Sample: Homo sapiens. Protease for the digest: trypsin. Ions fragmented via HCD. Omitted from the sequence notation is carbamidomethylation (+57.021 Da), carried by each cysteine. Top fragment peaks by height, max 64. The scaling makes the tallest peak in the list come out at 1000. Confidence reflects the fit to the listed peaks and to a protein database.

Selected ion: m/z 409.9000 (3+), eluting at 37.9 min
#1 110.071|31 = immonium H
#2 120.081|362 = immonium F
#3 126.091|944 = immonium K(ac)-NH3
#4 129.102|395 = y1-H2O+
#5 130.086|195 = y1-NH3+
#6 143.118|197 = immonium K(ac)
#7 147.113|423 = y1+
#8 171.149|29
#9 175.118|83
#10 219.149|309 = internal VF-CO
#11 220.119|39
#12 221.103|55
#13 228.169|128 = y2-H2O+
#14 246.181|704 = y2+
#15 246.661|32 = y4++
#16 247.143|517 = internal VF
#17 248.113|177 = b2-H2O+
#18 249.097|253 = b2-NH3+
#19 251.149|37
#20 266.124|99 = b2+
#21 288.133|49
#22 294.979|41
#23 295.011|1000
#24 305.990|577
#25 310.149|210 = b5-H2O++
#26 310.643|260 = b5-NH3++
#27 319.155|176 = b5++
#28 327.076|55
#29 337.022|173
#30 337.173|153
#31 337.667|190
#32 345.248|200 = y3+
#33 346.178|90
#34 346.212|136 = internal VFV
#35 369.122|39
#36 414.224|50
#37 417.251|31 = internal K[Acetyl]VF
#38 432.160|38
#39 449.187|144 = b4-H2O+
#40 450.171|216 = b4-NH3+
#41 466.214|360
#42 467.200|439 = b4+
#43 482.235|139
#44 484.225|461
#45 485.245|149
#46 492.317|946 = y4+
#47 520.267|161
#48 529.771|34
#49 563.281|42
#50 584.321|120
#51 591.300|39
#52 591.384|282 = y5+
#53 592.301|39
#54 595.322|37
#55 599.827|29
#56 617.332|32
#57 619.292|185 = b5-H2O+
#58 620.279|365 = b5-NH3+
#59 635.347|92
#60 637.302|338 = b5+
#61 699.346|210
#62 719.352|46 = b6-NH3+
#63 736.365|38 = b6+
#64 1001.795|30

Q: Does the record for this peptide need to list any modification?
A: Yes. What should be reported: acetylation on K5.

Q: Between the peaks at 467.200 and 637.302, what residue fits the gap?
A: The peaks are 170.102 apart, matching lysine (K) with acetylation with residue mass 170.106.

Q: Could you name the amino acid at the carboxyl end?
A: Lysine, i.e. K.

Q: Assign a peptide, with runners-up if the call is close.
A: QHSNK[Acetyl]VFVVK, 99%

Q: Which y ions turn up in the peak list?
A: y1, y2, y3, y4 and y5.